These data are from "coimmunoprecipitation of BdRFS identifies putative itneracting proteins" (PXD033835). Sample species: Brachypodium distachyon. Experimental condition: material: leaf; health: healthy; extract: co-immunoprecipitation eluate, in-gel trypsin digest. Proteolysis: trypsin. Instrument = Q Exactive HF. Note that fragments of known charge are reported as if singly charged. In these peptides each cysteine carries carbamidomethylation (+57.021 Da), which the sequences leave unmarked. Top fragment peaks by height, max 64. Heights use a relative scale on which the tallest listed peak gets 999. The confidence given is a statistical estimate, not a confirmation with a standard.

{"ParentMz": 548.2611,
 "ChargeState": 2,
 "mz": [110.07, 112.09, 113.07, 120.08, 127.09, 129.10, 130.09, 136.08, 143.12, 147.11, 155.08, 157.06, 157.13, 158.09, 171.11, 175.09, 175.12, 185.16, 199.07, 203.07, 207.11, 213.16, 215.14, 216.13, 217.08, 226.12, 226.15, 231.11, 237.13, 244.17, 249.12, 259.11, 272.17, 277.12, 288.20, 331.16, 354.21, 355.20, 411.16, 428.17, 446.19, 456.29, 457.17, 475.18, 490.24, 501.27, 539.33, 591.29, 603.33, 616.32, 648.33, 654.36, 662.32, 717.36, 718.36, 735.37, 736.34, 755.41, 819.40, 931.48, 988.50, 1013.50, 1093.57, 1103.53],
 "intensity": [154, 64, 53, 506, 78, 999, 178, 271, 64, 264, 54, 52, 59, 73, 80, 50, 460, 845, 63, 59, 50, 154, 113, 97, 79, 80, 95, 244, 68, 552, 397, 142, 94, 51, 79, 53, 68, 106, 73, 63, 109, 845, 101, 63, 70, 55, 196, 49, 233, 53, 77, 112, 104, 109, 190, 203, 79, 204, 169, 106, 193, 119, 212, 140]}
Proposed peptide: EFTDM[Oxidation]PALR
Match probability: 99%
Alternatives: n/a
Calculated mass: 1094.5066 Da
Mass error: +0.9 ppm
Share of listed intensity explained: 35%
Bond coverage: 6 of 8
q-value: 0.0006
Source protein: peptidylprolyl isomerase (BRADI_5g02990v3, A0A0Q3E2B0)
Location: 91-99
Protein's organism: Brachypodium distachyon
Neutral mass: 1094.508 Da
Residues the ladder does not order: E1-F2, P6-A7
Fragment matches: 112.09 (immonium R-17) | 120.08 (immonium F) | 158.09 (y1-17) | 175.12 (y1) | 249.12 (a2) | 259.11 (b2-18) | 277.12 (b2) | 288.20 (y2) | 456.29 (y4) | 475.18 (b4-18) | 539.33 (y5-64) | 603.33 (y5) | 654.36 (y6-64) | 718.36 (y6) | 755.41 (y7-64) | 819.40 (y7)